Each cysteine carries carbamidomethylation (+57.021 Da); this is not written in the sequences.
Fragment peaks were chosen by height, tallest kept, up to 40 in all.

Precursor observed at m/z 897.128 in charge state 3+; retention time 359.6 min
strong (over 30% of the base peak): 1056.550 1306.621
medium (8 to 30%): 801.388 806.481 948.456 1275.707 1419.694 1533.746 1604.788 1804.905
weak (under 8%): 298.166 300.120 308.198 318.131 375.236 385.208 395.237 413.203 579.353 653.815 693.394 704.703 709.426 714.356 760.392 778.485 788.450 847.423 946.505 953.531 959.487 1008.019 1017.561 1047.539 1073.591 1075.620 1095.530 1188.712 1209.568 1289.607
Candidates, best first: {"ETSIFPPLSLANLPNFFSSHDLSR": "near certain, 99%"}
Mods: none
Elemental formula: C123H185N31O37
Explained intensity: 79%
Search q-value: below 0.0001
Protein match: RNA cytidine acetyltransferase (BN1205_071125, V4YZY2)
Species: Toxoplasma gondii
Measured neutral mass: 2688.362 Da
Order not fixed by the main ion series: E1-S3, I4-F5, P7-L8, S9-L10, S19-D21, L22-R24
Peak annotations:
375.24	y3
714.36	y6
801.39	y7
948.46	y8
1095.53	y9
1209.57	y10
1306.62	y11
653.82	y11^2
1419.69	y12
1533.75	y13
1604.79	y14
1804.91	y16
1008.02	y18^2
1056.55	y19^2
318.13	b3
1047.54	y19-H2O^2
300.12	b3-H2O
413.20	b4-H2O
308.20	int(PPL)
579.35	int(PPLSLA)

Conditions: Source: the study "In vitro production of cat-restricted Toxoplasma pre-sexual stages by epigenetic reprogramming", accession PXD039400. The study covers Homo sapiens and Toxoplasma gondii RH. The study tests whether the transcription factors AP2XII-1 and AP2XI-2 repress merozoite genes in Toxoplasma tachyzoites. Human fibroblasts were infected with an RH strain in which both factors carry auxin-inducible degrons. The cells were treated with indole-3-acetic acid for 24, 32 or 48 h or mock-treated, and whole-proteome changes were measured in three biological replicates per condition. The sample: strain: RH AP2XII-1 mAID / AP2XI-2 mAID; material: infected human foreskin fibroblast cells; genotype: AP2XII-1 and AP2XI-2 conditional double knockdown (auxin-inducible degron); treatment: indole-3-acetic acid (AP2 depletion); time: 48 h; medium: DMEM with 10% fetal bovine serum. Protease for the digest: trypsin. MS/MS acquired on Q Exactive HF.